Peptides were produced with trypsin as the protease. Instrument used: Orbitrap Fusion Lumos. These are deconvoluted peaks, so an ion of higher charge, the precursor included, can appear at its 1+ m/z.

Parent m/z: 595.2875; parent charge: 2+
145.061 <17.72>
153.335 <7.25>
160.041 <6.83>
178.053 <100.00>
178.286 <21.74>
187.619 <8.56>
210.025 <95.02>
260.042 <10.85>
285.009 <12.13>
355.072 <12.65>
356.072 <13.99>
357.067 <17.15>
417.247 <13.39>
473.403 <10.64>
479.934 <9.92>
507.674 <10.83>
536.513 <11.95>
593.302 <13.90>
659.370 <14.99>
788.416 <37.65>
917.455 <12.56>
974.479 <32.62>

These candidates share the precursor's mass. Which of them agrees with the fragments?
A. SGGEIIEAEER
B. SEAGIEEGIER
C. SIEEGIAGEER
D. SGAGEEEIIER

D = SGAGEEEIIER.

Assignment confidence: almost certain, 99%
Peak identities: 145.061 [b(2)]; 417.247 [y(3)]; 659.370 [y(5)]; 788.416 [y(6)]; 917.455 [y(7)]; 974.479 [y(8)]